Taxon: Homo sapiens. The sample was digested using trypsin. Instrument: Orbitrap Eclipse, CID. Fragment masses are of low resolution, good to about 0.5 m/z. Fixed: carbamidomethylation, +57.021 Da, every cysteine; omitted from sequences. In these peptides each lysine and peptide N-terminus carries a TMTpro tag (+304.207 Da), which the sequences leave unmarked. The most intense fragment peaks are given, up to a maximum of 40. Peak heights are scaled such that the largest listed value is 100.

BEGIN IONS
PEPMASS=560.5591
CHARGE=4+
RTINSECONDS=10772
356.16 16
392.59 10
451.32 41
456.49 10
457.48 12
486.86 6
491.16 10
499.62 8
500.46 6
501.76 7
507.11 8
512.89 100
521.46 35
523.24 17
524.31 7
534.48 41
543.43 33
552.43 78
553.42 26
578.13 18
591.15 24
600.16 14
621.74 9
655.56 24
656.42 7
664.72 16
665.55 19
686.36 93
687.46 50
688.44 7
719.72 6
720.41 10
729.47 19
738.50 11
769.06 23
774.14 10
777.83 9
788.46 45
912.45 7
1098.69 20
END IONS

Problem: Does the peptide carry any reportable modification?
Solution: Yes, the peptide has oxidation on M10.

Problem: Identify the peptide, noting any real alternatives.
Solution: AFYPEEISSM[Oxidation]VLTK
Confidence: firm
Lower-ranked matches: none close

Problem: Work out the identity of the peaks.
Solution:
mz,ion
451.32,y1
456.49,y5++
521.46,b6++
523.24,b2
524.31,b2 isotope
534.48,y7-H2O++ or y2-H2O
543.43,y7++
552.43,y2
553.42,y2 isotope
578.13,b7++
600.16,y8++
621.74,b8++
664.72,y9++ or b9++
665.55,y3
686.36,b3
687.46,b3 isotope
738.50,b10++
777.83,y11++
912.45,b5

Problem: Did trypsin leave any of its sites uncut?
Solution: No missed cleavages.